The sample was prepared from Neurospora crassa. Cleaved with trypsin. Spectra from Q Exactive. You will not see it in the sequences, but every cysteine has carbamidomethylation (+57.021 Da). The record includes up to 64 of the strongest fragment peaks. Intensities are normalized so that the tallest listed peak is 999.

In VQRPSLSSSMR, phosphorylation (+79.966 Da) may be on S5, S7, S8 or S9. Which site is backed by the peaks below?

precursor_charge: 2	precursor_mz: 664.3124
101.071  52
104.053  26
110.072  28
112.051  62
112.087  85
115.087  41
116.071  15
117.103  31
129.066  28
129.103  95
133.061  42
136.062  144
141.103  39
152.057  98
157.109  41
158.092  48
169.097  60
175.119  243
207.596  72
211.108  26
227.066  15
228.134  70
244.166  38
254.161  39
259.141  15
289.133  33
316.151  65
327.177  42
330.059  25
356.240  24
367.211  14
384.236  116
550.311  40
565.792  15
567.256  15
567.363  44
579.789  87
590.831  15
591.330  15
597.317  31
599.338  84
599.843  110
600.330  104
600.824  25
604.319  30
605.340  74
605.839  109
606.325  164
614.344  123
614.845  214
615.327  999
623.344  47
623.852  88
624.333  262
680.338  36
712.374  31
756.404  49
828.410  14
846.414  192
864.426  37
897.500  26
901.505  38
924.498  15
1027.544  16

Answer: S5 (VQRPS[+79.9663]LSSSMR). The evidence from y5+ at 567.256 and y6+ at 680.338 fits S5 and not S7. The ions y5+ at 567.256 and y6+ at 680.338 fit S5 and not S8. The modification must be on S5, not on S9, to fit y5+ at 567.256 and y6+ at 680.338.

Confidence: confident, 98%
Assigned peaks:
101.071  Imm-Q
104.053  Imm-M
112.087  Imm-R-NH3
157.109  y1-H2O+
158.092  y1-NH3+
175.119  y1+
211.108  b2-NH3+
228.134  b2+
289.133  y2-NH3+
356.240  a3+
367.211  b3-NH3+
384.236  b3+
550.311  b5-H3PO4+
565.792  y10-H3PO4++
567.256  y5+
615.327  precursor-H3PO4++
680.338  y6+
846.414  y8-H3PO4+
924.498  b9-H3PO4+